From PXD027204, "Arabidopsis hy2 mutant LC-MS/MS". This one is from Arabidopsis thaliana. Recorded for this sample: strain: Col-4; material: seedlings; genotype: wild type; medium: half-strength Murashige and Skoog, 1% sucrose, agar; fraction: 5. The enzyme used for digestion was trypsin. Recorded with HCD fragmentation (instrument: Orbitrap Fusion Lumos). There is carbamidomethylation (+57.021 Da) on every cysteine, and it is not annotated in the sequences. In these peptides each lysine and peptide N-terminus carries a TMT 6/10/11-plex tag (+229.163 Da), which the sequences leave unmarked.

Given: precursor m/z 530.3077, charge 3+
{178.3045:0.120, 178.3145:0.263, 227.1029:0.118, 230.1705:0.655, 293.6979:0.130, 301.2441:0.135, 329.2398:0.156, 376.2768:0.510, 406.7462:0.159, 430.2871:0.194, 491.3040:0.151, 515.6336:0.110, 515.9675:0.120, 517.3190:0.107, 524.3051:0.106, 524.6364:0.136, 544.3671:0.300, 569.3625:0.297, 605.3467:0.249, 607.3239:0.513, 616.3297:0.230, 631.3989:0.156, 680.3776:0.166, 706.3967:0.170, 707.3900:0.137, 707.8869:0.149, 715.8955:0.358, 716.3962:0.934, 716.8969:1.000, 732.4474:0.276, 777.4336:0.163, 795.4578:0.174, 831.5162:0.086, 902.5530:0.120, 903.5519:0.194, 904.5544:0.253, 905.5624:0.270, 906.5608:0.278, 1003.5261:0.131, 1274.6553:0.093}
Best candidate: SIRPEATNDK
P(correct): 0.99
Alternatives: n/a
Modified residues: only the fixed ones
Elemental formula: C62[13C]8H119N17[15N]2O22
Error: +1.7 ppm
Explained intensity: 38%
Measured neutral mass: 1587.901 Da
Residues the ladder does not order: S1-I2, P4-E5
Fragment assignments:
- whole tag, 230.1705
- b(3)^2, 293.6979
- y(1), 376.2768
- b(5)^2, 406.7462
- b(2), 430.2871
- y(2), 491.3040
- p-H2O^3, 524.3051
- p-NH3^3, 524.6364
- b(3)-NH3, 569.3625
- y(3), 605.3467
- b(9)^2, 607.3239
- y(4), 706.3967
- y(5), 777.4336
- b(5)-NH3, 795.4578
- y(7), 1003.5261